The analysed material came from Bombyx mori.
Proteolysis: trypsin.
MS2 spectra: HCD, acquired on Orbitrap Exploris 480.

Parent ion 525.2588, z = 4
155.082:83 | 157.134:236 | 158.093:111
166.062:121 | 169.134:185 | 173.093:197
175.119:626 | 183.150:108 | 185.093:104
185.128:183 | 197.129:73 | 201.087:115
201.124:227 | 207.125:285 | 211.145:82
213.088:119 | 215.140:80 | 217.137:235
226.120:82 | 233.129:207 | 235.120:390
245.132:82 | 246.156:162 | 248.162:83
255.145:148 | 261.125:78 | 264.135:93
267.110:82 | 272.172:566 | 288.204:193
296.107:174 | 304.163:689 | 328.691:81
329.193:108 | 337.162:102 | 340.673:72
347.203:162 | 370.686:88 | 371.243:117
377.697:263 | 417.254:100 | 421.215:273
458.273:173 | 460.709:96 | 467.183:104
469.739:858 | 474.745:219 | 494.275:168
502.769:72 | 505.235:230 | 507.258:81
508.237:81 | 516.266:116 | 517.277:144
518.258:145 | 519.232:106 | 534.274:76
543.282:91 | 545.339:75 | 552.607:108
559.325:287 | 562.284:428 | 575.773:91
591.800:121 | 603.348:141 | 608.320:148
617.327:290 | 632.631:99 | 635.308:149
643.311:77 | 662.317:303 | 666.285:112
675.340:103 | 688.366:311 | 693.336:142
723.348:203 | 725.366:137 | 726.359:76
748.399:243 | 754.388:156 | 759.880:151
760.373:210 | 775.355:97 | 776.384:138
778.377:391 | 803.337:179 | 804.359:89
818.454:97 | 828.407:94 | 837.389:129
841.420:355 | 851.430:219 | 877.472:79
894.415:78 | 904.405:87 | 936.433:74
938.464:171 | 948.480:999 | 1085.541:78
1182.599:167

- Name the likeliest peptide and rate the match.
  IAEEHAQHPHPYETSVPR
Assignment confidence: 0.99

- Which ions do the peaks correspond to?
  948.480 is y8+, 175.119 is y1+, 272.172 is y2+, 688.366 is y6+, 662.317 is y17+++, 559.325 is y5+, 157.134 is a2+, 474.745 is y8++, 851.430 is y7+, 185.128 is b2+, 458.273 is y4+, 1182.599 is y10+, 759.880 is y13++, 255.145 is y2-NH3+, 591.800 is y10++, 371.243 is y3+, 158.093 is y1-NH3+, 552.607 is y14+++, 337.162 is internal HAQ, 828.407 is y14++, 575.773 is b10++, 1085.541 is y9+, 534.274 is y9-H2O++

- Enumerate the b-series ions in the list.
  b2 and b10.

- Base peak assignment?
  Ion y8+ is the peak at m/z 948.480: the last 8 residues (PYETSVPR), charge 1+.